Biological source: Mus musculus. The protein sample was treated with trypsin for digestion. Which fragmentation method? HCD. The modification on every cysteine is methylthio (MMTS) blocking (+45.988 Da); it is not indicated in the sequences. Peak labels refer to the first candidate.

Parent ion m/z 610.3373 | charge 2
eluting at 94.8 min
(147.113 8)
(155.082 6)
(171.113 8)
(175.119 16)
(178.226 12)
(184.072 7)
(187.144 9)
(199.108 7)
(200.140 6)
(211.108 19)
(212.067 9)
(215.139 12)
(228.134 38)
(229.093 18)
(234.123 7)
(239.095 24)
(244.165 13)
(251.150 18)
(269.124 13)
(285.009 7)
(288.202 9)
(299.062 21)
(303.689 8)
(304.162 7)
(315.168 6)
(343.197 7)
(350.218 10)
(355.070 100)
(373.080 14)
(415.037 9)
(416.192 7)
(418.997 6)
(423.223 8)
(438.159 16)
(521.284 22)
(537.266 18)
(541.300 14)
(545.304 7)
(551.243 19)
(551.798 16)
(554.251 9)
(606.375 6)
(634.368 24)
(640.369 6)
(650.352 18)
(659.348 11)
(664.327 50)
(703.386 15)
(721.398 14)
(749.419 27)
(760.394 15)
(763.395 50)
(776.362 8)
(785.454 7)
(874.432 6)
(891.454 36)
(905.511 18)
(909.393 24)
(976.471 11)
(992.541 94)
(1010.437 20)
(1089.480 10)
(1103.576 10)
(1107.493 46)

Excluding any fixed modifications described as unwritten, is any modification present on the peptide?
None to report.

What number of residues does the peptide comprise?
11 residues.

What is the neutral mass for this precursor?
Neutral mass: 1218.660 Da; formula: (m/z − 1.00728) × 2.

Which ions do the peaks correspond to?
* 147.11 = y1+
* 423.22 = y3+
* 537.27 = y4+
* 650.35 = y5+
* 749.42 = y6+
* 905.51 = y8+
* 992.54 = y9+
* 228.13 = b2+
* 315.17 = b3+
* 1103.58 = y10-NH3+
* 551.80 = y10-H2O++
* 211.11 = b2-NH3+
* 200.14 = a2+
* 343.20 = int. SGVV

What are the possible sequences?
VQSGVVINFEK [99%]

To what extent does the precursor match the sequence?
The calculated m/z equals 610.3377; accordingly, the error equals -0.6 ppm.

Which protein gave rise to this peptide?
Integrator complex subunit 6-like (Ints6l, Q8BND4), residues 227 to 237; it is shared, with other genes numbering 1.

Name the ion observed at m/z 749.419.
The ion y6+ accounts for m/z 749.419: the last 6 residues (VINFEK), charge 1+.

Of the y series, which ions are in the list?
y1, y3, y4, y5, y6, y8 and y9.